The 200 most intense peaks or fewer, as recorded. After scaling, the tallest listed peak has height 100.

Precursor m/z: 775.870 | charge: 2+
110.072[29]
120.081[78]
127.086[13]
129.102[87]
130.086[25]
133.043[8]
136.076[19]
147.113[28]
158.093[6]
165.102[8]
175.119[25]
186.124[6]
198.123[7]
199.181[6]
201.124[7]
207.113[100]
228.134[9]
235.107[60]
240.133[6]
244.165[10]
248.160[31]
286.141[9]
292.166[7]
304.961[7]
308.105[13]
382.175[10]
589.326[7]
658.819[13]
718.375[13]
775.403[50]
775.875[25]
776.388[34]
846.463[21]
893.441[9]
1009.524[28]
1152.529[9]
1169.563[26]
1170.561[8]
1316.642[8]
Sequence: SFFC(cam)YKENNLTK (prob. 0.99)
Modifications: carbamidomethylation on C4; Calculated monoisotopic mass: 1549.7235 Da; Matched intensity: 70%; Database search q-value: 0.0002; Protein: HSac2 domain-containing protein (DPMN_128953, A0A9D4H3U8); Residues: 93-104; Species: Dreissena polymorpha; Measured neutral mass: 1549.725 Da
Explained peaks:
207.11 a(2)
129.10 y(1)-H2O
120.08 imm. F
235.11 b(2)
248.16 y(2)
1009.52 y(8)
147.11 y(1)
1169.56 y(9)
130.09 y(1)-NH3
846.46 y(7)
136.08 imm. Y
658.82 y(10)++
308.11 int FC(cam)
718.38 y(6)
382.18 b(3)
1152.53 y(9)-NH3
228.13 int NL
133.04 imm. C(cam)
1170.56 y(9) 13C
1316.64 y(10)
589.33 y(5)
292.17 int YK

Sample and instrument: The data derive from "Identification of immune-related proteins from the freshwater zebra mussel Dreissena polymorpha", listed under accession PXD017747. In terms of species, the sample is from Dreissena polymorpha. Proteins were proteolysed with trypsin. The mass spectrometer used for acquisition was Q Exactive HF.